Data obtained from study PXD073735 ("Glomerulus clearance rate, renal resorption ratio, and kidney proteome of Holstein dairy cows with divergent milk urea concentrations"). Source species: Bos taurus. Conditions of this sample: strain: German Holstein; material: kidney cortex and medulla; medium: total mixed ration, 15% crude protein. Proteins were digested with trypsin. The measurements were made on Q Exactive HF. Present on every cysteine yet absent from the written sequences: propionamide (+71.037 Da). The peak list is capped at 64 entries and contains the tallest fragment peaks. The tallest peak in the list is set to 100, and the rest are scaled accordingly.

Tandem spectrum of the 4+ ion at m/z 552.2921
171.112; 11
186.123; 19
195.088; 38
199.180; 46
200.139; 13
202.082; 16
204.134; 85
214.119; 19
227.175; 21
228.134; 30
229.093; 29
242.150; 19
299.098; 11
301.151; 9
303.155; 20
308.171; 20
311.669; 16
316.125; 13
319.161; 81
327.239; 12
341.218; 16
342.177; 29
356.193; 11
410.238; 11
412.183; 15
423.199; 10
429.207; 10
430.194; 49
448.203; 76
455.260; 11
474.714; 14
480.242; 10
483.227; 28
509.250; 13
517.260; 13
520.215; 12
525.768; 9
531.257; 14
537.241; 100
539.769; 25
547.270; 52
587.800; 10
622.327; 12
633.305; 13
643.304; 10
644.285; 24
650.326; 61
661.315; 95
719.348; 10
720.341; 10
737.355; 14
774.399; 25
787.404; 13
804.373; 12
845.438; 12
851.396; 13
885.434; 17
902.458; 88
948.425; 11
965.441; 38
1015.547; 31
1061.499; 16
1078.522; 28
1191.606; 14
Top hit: GHLDNISNNLLIGAINVEN[Deamidated]GK
Estimated confidence: almost certain, 99%
Other contenders: none in contention
Formula: C94H156N28O33
Precursor error: +0.2 ppm
Share of listed intensity explained: 91%
Protein: Aconitate hydratase, mitochondrial (ACO2, P20004)
Organism: Bos taurus
Precursor neutral mass: 2205.139 Da
Residues the ladder does not order: G1-H2, G20-K21
Peak assignments:
171.112; 11 int IG
186.123; 19 y2-H2O
195.088; 38 b2
199.180; 46 int LL-CO
200.139; 13 int NI-CO
202.082; 16 int SN
204.134; 85 y2
214.119; 19 int NV
227.175; 21 int LL
228.134; 30 int NI
229.093; 29 int NN
242.150; 19 int IGA
299.098; 11 unassigned
301.151; 9 y3-H2O
303.155; 20 unassigned
308.171; 20 b3
311.669; 16 unassigned
316.125; 13 int SNN
319.161; 81 y3
327.239; 12 unassigned
341.218; 16 int NLL
342.177; 29 int NNL
356.193; 11 int GAIN
410.238; 11 unassigned
412.183; 15 unassigned
423.199; 10 b4
429.207; 10 int NISN
430.194; 49 y4-H2O
448.203; 76 y4
455.260; 11 int NNLL
474.714; 14 b9-NH3 2+
480.242; 10 unassigned
483.227; 28 b9 2+
509.250; 13 a5
517.260; 13 unassigned
520.215; 12 b5-NH3
525.768; 9 unassigned
531.257; 14 b10-NH3 2+
537.241; 100 b5
539.769; 25 b10 2+
547.270; 52 y5
587.800; 10 b11-NH3 2+
622.327; 12 a6
633.305; 13 b6-NH3
643.304; 10 y6-H2O
644.285; 24 y6-NH3
650.326; 61 b6
661.315; 95 y6
719.348; 10 b7-H2O
720.341; 10 unassigned
737.355; 14 b7
774.399; 25 y7
787.404; 13 unassigned
804.373; 12 unassigned
845.438; 12 y8
851.396; 13 b8
885.434; 17 y9-NH3
902.458; 88 y9
948.425; 11 b9-NH3
965.441; 38 b9
1015.547; 31 y10
1061.499; 16 b10-NH3
1078.522; 28 b10
1191.606; 14 b11